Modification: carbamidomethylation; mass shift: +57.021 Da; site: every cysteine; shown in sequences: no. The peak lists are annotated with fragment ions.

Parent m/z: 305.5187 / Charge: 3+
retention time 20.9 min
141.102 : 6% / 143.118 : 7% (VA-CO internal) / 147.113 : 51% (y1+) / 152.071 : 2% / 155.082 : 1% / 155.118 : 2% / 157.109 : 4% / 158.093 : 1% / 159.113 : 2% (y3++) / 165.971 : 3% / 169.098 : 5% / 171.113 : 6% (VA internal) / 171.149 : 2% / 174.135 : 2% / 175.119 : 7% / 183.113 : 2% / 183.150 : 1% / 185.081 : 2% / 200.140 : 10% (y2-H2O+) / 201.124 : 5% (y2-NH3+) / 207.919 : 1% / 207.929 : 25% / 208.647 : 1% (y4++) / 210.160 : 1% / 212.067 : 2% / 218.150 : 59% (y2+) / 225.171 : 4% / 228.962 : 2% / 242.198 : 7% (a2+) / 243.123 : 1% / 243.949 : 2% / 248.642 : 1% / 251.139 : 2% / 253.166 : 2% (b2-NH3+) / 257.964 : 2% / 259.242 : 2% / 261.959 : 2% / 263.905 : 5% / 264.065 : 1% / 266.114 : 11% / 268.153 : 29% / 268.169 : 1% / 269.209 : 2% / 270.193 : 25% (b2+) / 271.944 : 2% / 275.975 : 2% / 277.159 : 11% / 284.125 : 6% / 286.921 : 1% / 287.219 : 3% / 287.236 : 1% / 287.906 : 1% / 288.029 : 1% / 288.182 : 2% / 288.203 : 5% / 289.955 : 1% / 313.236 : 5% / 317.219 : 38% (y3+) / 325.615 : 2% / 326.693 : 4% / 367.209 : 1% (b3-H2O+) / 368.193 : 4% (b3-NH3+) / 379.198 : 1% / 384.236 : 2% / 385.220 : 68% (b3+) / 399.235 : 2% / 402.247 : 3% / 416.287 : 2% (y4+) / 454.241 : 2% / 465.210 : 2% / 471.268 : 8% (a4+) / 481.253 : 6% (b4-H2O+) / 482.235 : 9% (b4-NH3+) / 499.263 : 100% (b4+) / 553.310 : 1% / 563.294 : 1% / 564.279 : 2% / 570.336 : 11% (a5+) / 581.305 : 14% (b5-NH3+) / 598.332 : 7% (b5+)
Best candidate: RLDNVVAK 99%
Mods: none | Chemical formula: C39H71N13O12 | Bonds covered: 6 of 7 | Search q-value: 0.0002 | From protein: Neuroendocrine protein 7B2 (Scg5, P12961) | Protein's organism: Mus musculus | Precursor neutral mass: 913.534 Da | Order not fixed by the main ion series: R1-L2

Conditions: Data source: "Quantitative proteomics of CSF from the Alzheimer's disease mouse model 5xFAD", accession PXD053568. The biological source of the sample is Mus musculus. Conditions of this sample: material: cerebrospinal fluid. Proteolytic enzyme: trypsin. The fragmentation method was HCD, and the measurements were made on Q Exactive HF.